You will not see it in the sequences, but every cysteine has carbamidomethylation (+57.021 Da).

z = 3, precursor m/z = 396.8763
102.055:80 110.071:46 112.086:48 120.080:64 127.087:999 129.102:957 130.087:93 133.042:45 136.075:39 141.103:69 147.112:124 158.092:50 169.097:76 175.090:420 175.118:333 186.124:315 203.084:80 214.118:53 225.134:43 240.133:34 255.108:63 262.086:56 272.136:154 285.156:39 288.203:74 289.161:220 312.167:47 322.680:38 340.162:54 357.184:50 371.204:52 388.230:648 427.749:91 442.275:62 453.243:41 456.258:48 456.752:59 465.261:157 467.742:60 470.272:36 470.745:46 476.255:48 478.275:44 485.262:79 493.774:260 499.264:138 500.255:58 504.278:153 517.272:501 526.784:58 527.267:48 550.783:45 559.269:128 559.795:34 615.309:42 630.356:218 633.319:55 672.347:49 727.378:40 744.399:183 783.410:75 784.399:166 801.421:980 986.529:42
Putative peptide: AMGKGNLEVNR, firm
Bond coverage: 9 of 10
Residues the ladder does not order: A1-M2
Explained peaks: 801.421 y7, 388.230 y3, 517.272 y4, 175.090 a2, 175.118 y1, 186.124 int. GK, 493.774 y9 2+, 289.161 y2, 630.356 y5, 744.399 y6, 784.399 y7-NH3, 465.261 y8 2+, 272.136 y2-NH3, 499.264 y4-H2O, 559.269 b6, 203.084 b2, 102.055 E immonium, 485.262 y9-NH3 2+, 783.410 y7-H2O, 456.752 y8-NH3 2+, 214.118 int. VN, 371.204 y3-NH3, 158.092 y1-NH3, 357.184 int. GKGN, 672.347 b7, 456.258 y8-H2O 2+, 112.086 R-NH3 immonium, 550.783 y10-NH3 2+, 986.529 y9, 727.378 y6-NH3, 285.156 int. GNL

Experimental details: Conditions of this sample: run type: standard. Peptide fragmentation: HCD. Sample: chemically synthesised peptides.